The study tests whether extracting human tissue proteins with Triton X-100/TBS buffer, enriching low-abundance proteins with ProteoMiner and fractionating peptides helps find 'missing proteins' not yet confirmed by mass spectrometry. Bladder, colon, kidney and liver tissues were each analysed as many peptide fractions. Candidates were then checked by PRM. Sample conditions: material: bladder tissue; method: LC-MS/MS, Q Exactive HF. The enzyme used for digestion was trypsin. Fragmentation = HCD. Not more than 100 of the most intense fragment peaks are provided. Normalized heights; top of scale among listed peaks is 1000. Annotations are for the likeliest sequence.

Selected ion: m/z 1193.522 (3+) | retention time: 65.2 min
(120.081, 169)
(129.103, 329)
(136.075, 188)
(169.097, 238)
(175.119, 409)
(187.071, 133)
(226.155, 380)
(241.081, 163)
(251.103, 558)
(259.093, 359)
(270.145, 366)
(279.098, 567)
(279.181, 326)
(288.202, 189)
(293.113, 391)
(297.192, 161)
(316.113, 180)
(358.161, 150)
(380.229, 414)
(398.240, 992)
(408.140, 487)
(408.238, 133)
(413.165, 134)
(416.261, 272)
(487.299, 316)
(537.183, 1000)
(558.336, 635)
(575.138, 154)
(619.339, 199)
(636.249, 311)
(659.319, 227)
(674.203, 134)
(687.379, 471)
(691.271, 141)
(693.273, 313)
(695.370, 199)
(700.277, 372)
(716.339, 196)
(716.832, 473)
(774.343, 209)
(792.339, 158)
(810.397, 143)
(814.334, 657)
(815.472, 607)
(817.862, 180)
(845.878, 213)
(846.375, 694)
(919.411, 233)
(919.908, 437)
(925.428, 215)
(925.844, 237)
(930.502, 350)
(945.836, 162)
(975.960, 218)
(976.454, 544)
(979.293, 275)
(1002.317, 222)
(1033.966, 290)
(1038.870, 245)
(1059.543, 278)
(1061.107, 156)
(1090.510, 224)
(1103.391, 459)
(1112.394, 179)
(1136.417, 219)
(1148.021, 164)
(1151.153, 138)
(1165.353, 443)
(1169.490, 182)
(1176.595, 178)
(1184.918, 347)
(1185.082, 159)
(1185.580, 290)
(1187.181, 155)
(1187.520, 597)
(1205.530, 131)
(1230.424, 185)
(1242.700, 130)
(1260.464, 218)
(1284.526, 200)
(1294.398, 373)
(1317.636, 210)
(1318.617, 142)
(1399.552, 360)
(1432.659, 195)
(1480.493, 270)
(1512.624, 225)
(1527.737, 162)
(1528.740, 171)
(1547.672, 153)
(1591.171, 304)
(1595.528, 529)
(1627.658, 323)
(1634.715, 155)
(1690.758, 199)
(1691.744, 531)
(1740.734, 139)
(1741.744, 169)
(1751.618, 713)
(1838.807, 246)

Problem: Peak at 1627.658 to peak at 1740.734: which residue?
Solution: They sit 113.076 apart, and that matches leucine or isoleucine (L/I) (residue mass 113.084).

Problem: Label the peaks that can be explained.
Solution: [(175.119, "y1 +R"), (288.202, "y2 +L"), (416.261, "y3 +Q"), (487.299, "y4 +A"), (558.336, "y5 +A"), (687.379, "y6 +E"), (815.472, "y7 +K"), (408.238, "y7²⁺"), (930.502, "y8 +D"), (1059.543, "y9 +E"), (1317.636, "y11 +EE"), (659.319, "y11²⁺"), (1432.659, "y12 +N(+0.98)"), (716.832, "y12²⁺"), (1547.672, "y13 +D"), (774.343, "y13²⁺"), (1634.715, "y14 +S"), (817.862, "y14²⁺"), (1691.744, "y15 +G"), (846.375, "y15²⁺"), (1838.807, "y16 +F"), (919.908, "y16²⁺"), (976.454, "y17²⁺ +L"), (1033.966, "y18²⁺ +D"), (1090.510, "y19²⁺ +I"), (1148.021, "y20²⁺ +D"), (1205.530, "y21²⁺ +D"), (1591.171, "y28²⁺"), (226.155, "b2 +KP"), (297.192, "b3 +A"), (398.240, "b4 +T"), (695.370, "b7 +PAE"), (810.397, "b8 +D"), (925.428, "b9 +D"), (1169.490, "b11 +ED"), (1284.526, "b12 +D"), (1399.552, "b13 +D"), (700.277, "b13²⁺"), (1512.624, "b14 +I"), (1627.658, "b15 +D"), (814.334, "b15²⁺"), (1740.734, "b16 +L"), (279.181, "b3-H2O"), (380.229, "b4-H2O"), (691.271, "b13-H2O²⁺"), (1187.520, "precursor-H2O³⁺"), (169.097, "int PA"), (241.081, "int EE-H2O"), (259.093, "int EE"), (270.145, "int PAT"), (316.113, "int AED"), (413.165, "int PAED"), (120.081, "immonium F"), (1741.744, "b16 isotope")]

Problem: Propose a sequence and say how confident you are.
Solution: KPATPAEDDEDDDIDLFGSDN(+0.98)EEEDKEAAQLR - 0.99

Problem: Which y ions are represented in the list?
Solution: y1, y2, y3, y4, y5, y6, y7, y8, y9, y11, y12, y13, y14, y15, y16, y17, y18, y19, y20, y21 and y28.

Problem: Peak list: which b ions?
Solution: b2, b3, b4, b7, b8, b9, b11, b12, b13, b14, b15 and b16.

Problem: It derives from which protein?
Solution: Elongation factor 1-delta (EEF1D, P29692), residues 144 to 175.